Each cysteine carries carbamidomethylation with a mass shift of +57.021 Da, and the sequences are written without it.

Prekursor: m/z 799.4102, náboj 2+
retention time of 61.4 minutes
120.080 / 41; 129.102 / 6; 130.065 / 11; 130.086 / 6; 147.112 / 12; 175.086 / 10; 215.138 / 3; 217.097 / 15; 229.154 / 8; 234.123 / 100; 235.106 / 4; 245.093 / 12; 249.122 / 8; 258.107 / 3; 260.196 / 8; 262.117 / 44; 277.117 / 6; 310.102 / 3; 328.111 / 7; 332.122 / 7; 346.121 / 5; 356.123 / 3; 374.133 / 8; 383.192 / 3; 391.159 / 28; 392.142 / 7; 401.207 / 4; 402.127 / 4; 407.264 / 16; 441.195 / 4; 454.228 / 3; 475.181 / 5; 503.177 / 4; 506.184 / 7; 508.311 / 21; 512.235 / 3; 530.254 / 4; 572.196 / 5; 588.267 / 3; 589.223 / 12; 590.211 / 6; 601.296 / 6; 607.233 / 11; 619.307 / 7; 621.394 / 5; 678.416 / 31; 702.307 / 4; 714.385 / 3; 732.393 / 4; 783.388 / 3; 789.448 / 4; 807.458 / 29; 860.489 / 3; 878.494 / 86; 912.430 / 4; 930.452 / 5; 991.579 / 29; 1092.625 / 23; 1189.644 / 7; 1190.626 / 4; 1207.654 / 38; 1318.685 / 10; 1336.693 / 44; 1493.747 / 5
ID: NFEDTIAEGLTFIK (0.99)
PTMs: none | Calculated mass: 1596.8035 Da | Precursor error: +1.4 ppm | Intensity explained: 83% | Bonds covered: 12 of 13 | Order taken from the database: N1-F2
Fragment ions: 120.08 immonium F, 129.10 y1-H2O, 130.09 y1-NH3, 147.11 y1, 215.14 TI internal, 234.12 a2, 245.09 b2-NH3, 249.12 TF internal, 258.11 AEG internal, 260.20 y2, 262.12 b2, 277.12 FE internal, 328.11 EDT-H2O internal, 346.12 EDT internal, 374.13 b3-NH3, 391.16 b3, 392.14 FED internal, 407.26 y3, 506.18 b4, 508.31 y4, 589.22 b5-H2O, 590.21 b5-NH3, 607.23 b5, 621.39 y5, 678.42 y6, 702.31 b6-H2O, 789.45 y7-H2O, 807.46 y7, 860.49 y8-H2O, 878.49 y8, 991.58 y9, 1092.63 y10, 1189.64 y11-H2O, 1190.63 y11-NH3, 1207.65 y11, 1318.69 y12-H2O, 1336.69 y12

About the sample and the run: Sample from Canis lupus lupus. Conditions of this sample: material: periodontal ligament stem cells. The proteins had been digested by trypsin. The instrument used was Q Exactive.